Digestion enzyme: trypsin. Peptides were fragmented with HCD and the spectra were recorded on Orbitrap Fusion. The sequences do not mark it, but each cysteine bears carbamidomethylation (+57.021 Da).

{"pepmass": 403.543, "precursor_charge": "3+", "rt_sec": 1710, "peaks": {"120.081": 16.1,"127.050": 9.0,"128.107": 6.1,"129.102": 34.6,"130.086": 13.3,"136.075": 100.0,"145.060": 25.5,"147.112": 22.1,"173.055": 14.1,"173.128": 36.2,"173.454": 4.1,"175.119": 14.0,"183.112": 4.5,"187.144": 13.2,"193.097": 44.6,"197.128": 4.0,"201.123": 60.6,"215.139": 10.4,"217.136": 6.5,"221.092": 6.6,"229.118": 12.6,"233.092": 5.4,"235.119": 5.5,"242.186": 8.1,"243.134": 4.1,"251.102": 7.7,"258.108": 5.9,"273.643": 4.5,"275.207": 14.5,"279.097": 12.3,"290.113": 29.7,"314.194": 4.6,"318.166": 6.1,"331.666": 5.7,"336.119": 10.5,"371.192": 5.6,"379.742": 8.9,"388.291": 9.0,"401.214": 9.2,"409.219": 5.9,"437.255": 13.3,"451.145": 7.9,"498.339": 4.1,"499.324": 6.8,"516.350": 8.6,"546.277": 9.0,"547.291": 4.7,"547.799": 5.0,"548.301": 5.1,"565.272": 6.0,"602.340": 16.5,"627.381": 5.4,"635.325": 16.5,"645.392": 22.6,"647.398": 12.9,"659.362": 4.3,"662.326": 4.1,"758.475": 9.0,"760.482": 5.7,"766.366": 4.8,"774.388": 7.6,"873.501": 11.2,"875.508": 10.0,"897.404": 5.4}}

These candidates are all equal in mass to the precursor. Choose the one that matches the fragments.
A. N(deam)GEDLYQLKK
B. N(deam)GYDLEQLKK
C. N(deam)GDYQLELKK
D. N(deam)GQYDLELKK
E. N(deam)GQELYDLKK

Chosen: B (N(deam)GYDLEQLKK).

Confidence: 98%
Matched peaks:
136.08 → imm. Y
129.10 → y1-H2O
145.06 → a2
645.39 → y5
147.11 → y1
275.21 → y2
173.06 → b2
130.09 → y1-NH3
437.26 → y7(2+)
873.50 → y7
336.12 → b3
758.48 → y6
388.29 → y3
379.74 → y6(2+)
516.35 → y4
451.15 → b4
499.32 → y4-NH3
371.19 → int(LEQ)
627.38 → y5-H2O
547.29 → y9(2+)
314.19 → y5-H2O(2+)
498.34 → y4-H2O